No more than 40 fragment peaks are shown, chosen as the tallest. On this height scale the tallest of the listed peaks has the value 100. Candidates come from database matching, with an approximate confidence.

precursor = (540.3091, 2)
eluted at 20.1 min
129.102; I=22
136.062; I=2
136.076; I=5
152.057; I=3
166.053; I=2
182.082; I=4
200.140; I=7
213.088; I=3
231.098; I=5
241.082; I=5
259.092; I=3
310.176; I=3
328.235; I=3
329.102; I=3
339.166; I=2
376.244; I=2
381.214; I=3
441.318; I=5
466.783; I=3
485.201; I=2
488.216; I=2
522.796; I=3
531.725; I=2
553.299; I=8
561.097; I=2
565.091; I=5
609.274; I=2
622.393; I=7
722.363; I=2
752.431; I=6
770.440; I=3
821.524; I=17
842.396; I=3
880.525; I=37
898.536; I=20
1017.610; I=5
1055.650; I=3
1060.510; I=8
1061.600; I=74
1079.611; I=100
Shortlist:
1) EEAKLKAKY - secure, 99%
Molecular formula: C49H82N12O15; Theoretical neutral mass: 1078.6023 Da; Mass error: +1.3 ppm; Share of listed intensity explained: 59%; From protein: Alpha-endosulfine (ENSA, O43768); Location: 33-41; Neutral mass: 1078.604 Da
Interpreted peaks:
prec 1079.611
b8-H2O 880.525
b8 898.536
y7 821.524
b5-H2O 553.299
y5 622.393
b7-H2O 752.431
a2 231.098
b2-H2O 241.082
imm Y 136.076
int AKLK 441.318
y1 182.082
y8-H2O²⁺ 466.783
y2 310.176
y3 381.214
b2 259.092
b7 770.440
int KAK 328.235

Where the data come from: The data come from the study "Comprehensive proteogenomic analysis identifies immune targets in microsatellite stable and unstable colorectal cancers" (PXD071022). The sample originates from Homo sapiens. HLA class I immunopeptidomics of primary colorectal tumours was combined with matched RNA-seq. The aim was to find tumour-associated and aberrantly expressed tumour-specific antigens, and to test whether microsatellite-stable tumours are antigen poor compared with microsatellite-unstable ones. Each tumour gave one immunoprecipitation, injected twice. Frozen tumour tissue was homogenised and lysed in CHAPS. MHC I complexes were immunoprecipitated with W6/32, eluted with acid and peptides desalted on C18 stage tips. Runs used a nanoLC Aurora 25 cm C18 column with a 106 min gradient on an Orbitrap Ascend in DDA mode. Sample conditions: material: primary tumor tissue (sigmoid colon); clinical group: colon adenocarcinoma; extract: HLA class I peptides (W6/32 immunoprecipitation). Undigested sample; no protease applied. These spectra were measured on Orbitrap Ascend.